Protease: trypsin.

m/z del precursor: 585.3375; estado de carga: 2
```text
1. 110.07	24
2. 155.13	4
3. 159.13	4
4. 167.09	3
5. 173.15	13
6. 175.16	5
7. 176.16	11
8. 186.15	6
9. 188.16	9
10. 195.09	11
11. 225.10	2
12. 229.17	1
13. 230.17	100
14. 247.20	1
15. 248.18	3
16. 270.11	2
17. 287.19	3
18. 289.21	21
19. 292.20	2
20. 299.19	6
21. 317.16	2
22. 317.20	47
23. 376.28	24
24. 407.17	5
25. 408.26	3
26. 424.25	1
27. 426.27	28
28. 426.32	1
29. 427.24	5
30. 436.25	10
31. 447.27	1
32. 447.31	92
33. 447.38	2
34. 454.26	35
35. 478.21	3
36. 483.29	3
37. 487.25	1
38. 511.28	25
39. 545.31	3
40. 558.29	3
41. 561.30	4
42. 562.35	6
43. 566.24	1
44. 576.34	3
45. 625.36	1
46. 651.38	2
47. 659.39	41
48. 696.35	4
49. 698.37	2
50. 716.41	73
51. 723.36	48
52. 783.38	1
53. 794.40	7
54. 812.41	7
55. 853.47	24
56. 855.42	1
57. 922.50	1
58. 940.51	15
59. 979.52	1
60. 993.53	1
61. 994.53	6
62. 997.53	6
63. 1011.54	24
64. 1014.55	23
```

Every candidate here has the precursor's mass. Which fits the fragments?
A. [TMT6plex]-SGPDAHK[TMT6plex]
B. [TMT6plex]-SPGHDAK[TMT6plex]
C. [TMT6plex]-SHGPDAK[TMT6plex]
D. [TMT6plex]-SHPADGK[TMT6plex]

Answer: C

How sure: 0.99
Labelled peaks:
m/z 376.28: y1
m/z 447.31: y2
m/z 659.39: y4
m/z 716.41: y5
m/z 853.47: y6
m/z 427.24: y6++
m/z 317.20: b1
m/z 454.26: b2
m/z 511.28: b3
m/z 723.36: b5
m/z 794.40: b6
m/z 545.31: y3-NH3
m/z 436.25: b2-H2O
m/z 289.21: a1
m/z 426.27: a2
m/z 483.29: a3
m/z 167.09: int(HG-CO)
m/z 195.09: int(HG)
m/z 270.11: int(GPD)
m/z 407.17: int(HGPD)
m/z 110.07: H immonium
m/z 230.17: intact tag